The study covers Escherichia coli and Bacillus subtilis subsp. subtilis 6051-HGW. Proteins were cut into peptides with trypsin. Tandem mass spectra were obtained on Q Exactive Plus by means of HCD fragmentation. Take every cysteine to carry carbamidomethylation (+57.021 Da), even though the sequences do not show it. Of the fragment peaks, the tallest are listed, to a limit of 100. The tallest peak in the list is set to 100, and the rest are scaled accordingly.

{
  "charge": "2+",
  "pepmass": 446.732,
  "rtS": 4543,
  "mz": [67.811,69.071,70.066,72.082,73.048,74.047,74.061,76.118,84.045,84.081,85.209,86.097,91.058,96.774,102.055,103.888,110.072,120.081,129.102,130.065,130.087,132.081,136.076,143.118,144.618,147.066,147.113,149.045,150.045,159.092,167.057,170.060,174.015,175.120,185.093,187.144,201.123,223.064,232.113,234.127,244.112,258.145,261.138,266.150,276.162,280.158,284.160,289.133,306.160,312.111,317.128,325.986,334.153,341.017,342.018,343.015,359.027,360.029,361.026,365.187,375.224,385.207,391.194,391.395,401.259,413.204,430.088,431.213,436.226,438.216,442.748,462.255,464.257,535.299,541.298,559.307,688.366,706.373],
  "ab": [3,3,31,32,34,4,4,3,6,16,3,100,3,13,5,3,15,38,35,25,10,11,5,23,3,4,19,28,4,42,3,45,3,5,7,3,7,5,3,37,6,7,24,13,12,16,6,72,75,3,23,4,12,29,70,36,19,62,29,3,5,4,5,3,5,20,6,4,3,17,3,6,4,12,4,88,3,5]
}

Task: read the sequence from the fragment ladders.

Neutral mass 891.449 Da (precursor m/z 446.732, 2+).

The y ions, taken from the C-terminus, build up from water plus a proton (19.018):
y1 147.113: +128.095 = K
y3 375.224: +228.111 = perhaps D + L/I, or E + V, or M + P (order unknown)
y4 462.255: +87.031 = S
y5 559.307: +97.052 = P
y6 706.373: +147.066 = F
MH+ minus the last y ion: 186.08 = W

b fragments, read from the N-terminus, starting with one proton (1.007):
b2 334.153: +333.146 = perhaps F + W (order unknown)
b3 431.213: +97.060 = P

From these steps alone: WFPS(228.111 Da)K.

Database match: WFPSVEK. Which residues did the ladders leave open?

- VE: calculated 228.111, observed 228.111
Its calculated mass is 891.449 Da, and the precursor gives 891.449.

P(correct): 0.99
Peak assignments: y1 +K (147.113), y3 +VE (375.224), y4 +S (462.255), y5 +P (559.307), y5++ (280.158), y6 +F (706.373), b2 +WF (334.153), b3 +P (431.213), y1-H2O (129.102), y1-NH3 (130.087), y2-H2O (258.145), y5-H2O (541.298), y6-H2O (688.366), b3-H2O (413.204), a2 (306.160), p-NH3++ (438.216), internal PSV-H2O (266.150), internal PSV (284.160), P immonium (70.066), V immonium (72.082), E-H2O immonium (84.045), K-NH3 immonium (84.081), E immonium (102.055), F immonium (120.081), W immonium (159.092)